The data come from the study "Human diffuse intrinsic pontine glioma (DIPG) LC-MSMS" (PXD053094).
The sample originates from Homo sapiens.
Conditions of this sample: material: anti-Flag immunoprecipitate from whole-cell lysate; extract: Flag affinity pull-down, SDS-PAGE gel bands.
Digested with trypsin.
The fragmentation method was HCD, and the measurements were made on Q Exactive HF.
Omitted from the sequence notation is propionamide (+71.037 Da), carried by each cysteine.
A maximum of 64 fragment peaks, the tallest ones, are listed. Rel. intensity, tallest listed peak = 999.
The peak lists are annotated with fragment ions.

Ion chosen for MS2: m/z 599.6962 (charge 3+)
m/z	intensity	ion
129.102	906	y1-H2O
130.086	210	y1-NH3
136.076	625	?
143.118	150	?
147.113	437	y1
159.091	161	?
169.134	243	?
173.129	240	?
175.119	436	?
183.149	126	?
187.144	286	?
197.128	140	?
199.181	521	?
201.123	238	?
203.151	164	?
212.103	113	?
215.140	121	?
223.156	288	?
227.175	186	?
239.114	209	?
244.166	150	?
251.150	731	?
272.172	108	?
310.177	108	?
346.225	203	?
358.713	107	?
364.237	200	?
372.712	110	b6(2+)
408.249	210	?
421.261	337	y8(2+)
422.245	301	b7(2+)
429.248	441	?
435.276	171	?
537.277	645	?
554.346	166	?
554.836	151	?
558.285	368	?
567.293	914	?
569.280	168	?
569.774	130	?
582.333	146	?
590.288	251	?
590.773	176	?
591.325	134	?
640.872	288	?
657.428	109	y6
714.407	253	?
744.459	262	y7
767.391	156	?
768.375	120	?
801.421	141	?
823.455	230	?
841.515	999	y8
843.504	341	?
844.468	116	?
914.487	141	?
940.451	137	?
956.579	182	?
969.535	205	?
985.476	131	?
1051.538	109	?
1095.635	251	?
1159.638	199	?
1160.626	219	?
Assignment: LKDHHLVIPSVLQGLK
Certainty: probable, 90%
Also possible: none
Calculated monoisotopic mass: 1796.0672 Da
Error: -0.3 ppm